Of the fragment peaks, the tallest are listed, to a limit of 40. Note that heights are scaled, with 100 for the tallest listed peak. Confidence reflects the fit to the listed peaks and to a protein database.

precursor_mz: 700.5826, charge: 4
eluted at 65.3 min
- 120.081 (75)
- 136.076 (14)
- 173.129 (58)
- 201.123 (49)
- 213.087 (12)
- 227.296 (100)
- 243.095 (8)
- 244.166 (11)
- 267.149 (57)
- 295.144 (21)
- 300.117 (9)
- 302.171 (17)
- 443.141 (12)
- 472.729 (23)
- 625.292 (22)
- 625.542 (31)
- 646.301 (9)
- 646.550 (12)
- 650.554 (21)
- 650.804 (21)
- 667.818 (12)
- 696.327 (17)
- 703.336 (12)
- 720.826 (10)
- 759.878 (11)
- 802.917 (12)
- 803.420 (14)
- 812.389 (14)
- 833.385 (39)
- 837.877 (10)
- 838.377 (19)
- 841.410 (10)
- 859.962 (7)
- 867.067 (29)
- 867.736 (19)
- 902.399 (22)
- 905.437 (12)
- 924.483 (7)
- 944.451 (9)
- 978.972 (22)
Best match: SLTPDDDVFQYLAHTYASRNPNM(+15.99)K - fairly high, 90%
Modified residues: oxidation on M23 | Theoretical neutral mass: 2798.2970 Da | Intensity explained: 56% | Protein match: Carboxypeptidase M (CPM, P14384) | Residues: 214-237 | Precursor neutral mass: 2798.301 Da | Order not shown by the fragments: S1-L2, P4-V8, H14-K24
Assignments: 120.081 -> Imm-F; 136.076 -> Imm-Y; 173.129 -> a_2; 201.123 -> b_2; 213.087 -> internal-PD; 302.171 -> b_3; 443.141 -> internal-PDDD; 625.292 -> y_21++++; 625.542 -> y_21++++ M+1; 650.554 -> y_22++++; 650.804 -> y_22++++ M+1; 667.818 -> y_11++; 696.327 -> p-NH3++++; 703.336 -> y_12++; 759.878 -> y_13++; 833.385 -> y_21+++; 841.410 -> y_14++; 867.067 -> y_22+++; 905.437 -> y_15++; 978.972 -> y_16++

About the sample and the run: The sample derives from Homo sapiens. The sample was digested using trypsin. Instrument used: Orbitrap Exploris 480. Fragmentation used: HCD.